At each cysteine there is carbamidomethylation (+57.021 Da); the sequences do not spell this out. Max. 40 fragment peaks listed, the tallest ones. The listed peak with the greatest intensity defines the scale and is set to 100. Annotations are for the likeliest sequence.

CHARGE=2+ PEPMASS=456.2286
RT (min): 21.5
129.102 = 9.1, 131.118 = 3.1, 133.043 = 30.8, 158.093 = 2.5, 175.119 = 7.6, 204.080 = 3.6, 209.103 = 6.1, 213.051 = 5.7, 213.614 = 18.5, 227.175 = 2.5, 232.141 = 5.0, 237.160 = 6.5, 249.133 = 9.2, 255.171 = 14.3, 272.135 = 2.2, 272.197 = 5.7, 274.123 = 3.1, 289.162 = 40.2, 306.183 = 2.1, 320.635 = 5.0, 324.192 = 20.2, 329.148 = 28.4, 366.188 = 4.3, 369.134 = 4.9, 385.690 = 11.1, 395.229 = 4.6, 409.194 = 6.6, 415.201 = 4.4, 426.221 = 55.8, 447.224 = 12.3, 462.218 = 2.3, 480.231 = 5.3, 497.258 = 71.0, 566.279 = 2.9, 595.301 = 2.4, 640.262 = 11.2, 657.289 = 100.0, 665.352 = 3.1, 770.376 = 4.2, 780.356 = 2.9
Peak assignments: 175.119 -> y1 | 232.141 -> y2 | 289.162 -> y3 | 426.221 -> y4 | 213.614 -> y4++ | 497.258 -> y5 | 249.133 -> y5++ | 657.289 -> y6 | 329.148 -> y6++ | 770.376 -> y7 | 385.690 -> y7++ | 255.171 -> b2 | 415.201 -> b3 | 158.093 -> y1-NH3 | 272.135 -> y3-NH3 | 409.194 -> y4-NH3 | 480.231 -> y5-NH3 | 640.262 -> y6-NH3 | 320.635 -> y6-NH3++ | 237.160 -> b2-H2O | 227.175 -> a2 | 447.224 -> precursor-H2O++ | 209.103 -> int AH | 274.123 -> int LC | 369.134 -> int CAH | 133.043 -> imm. C(cam)
Top candidate: [+42.0106]-VLCAHGGR
Certainty: 99%
PTMs: acetylation on the N-terminus
Chemical formula: C37H62N14O11S
Precursor mass error: -1.8 ppm
Share of listed intensity explained: 87%
Organism: Homo sapiens
Measured neutral mass: 910.443 Da
Residues whose order the peaks leave open: none

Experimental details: The sample analysed here came from Homo sapiens. Sample details: clinical group: histologically normal; time: adult; material: natural killer cells; extract: basic reversed-phase peptide fractionation; method: basic reversed-phase fractionation, LTQ Orbitrap Elite; fraction: 08. Peptides were generated by digestion with trypsin. Spectra were acquired by HCD fragmentation.